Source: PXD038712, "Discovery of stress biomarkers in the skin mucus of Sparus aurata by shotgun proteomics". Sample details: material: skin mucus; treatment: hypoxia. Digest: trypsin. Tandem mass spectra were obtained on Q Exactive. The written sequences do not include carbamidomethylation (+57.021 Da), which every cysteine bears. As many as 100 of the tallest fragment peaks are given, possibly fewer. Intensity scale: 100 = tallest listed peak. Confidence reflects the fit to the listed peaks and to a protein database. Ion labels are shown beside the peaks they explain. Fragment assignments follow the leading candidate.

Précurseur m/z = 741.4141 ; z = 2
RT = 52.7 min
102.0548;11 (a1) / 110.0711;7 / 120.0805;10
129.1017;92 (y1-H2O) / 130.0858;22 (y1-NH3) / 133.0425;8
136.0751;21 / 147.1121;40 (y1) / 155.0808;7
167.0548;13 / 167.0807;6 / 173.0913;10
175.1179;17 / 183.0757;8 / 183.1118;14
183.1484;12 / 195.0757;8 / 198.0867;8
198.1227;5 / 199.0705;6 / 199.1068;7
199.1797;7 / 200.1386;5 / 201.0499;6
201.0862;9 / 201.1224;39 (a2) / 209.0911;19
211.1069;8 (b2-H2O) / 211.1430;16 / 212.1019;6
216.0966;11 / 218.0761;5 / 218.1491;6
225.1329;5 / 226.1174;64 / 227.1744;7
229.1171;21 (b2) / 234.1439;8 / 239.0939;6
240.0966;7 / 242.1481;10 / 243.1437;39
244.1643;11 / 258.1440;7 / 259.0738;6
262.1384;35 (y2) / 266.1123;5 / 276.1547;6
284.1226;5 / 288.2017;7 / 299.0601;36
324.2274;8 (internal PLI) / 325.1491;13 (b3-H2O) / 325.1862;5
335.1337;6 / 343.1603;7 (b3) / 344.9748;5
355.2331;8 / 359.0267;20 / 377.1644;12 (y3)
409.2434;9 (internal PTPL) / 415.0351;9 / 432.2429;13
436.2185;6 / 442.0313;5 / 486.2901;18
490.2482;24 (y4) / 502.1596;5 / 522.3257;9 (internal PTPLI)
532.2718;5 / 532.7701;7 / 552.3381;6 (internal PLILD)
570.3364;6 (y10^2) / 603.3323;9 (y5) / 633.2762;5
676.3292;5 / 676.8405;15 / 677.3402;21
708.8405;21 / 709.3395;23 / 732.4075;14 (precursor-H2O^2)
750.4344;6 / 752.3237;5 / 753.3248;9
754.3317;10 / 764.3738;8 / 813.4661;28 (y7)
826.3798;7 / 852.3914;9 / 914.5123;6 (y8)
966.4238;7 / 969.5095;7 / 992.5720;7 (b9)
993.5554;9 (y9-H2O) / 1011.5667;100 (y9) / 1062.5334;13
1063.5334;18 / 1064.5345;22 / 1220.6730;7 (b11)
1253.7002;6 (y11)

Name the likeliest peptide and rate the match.
EVNKPTPLILDDK
Posterior probability: 0.99
Other possibilities: none found
Probable second peptide in the scan: KPLGQYGPAGVADTTSGSTPTSK, charge 3, m/z 740.71; its peaks: 234.14 (y2); 432.24 (y4); 677.34 (y7); 764.37 (y8); 969.51 (b10)